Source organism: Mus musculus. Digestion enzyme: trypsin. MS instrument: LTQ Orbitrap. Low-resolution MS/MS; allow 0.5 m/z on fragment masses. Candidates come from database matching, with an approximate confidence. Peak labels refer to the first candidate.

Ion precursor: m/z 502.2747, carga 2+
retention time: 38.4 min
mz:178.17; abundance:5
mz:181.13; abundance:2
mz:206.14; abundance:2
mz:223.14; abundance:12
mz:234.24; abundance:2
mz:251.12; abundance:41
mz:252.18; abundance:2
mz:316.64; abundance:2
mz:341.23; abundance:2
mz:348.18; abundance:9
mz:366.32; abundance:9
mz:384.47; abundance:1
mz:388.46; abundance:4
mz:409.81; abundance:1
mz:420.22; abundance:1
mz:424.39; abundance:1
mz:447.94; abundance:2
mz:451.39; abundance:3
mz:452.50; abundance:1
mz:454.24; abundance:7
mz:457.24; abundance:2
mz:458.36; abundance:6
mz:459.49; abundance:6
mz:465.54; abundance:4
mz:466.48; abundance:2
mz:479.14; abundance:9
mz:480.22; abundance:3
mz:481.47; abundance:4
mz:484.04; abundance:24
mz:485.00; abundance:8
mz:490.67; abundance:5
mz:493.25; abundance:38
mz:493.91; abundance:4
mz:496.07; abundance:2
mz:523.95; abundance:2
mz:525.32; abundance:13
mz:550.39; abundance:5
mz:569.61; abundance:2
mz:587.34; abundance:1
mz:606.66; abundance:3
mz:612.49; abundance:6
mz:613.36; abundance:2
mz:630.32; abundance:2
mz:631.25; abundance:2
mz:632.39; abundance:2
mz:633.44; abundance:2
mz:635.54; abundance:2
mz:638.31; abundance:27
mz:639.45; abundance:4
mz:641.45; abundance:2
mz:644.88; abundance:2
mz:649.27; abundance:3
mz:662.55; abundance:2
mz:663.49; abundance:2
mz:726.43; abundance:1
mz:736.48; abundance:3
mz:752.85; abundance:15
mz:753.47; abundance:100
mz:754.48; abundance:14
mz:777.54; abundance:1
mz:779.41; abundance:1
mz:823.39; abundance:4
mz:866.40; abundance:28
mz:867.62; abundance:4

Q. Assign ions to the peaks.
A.
ion	m/z
a(2)	223.14
b(2)	251.12
y(2)	341.23
b(3)-H2O	348.18
b(3)	366.32
y(3)	454.24
b(4)	479.14
b(4) 13C	480.22
p-H2O²⁺	493.25
y(4)	525.32
b(5)	550.39
y(5)	638.31
y(5) 13C	639.45
y(6)	753.47
y(6) 13C	754.48
b(7)	823.39
y(7)	866.40

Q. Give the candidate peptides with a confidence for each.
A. HLDLALC[+57.0215]R[+6.0201] [0.99]

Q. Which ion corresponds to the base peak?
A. What appears at m/z 753.47 is y(6), namely the last 6 residues (DLALCR), charge 1+.

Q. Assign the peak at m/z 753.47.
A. m/z 753.47 is labelled y(6), which refers to the last 6 residues (DLALCR), charge 1+.